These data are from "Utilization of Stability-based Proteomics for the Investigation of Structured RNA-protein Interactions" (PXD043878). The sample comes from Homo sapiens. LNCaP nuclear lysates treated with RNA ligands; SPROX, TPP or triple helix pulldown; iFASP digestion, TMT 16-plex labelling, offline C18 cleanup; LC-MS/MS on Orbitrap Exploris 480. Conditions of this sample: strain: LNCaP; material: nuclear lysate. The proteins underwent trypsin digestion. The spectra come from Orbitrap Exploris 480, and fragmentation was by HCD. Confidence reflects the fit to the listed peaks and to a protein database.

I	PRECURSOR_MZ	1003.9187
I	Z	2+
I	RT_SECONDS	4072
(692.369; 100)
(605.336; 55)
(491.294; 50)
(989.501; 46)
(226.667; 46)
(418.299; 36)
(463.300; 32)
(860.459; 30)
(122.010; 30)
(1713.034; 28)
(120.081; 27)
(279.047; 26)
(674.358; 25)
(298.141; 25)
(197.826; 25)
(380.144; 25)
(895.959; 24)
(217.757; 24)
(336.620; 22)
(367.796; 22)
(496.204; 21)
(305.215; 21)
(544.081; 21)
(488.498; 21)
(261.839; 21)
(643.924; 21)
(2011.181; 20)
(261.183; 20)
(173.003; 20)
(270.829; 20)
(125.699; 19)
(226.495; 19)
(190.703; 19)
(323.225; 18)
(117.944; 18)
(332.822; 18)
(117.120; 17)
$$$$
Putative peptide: (tmtpro)-WNSPAEEGSSDC(mmts)EVF (0.85); alternatively something else (0.15)
Theoretical neutral mass: 2005.8358 Da
Cleavages seen: 5 of 14
Source protein: Heat shock 70 kDa protein 4 (HSPA4, P34932)
Protein positions: 406-420
Species: Homo sapiens
Neutral mass: 2005.823 Da
Assigned peaks: b1 at 491.294, b2 at 605.336, b3 at 692.369, b5 at 860.459, b6 at 989.501, b3-H2O at 674.358, a1 at 463.300, internal PAE at 298.141, Imm-F at 120.081, whole tag at 305.215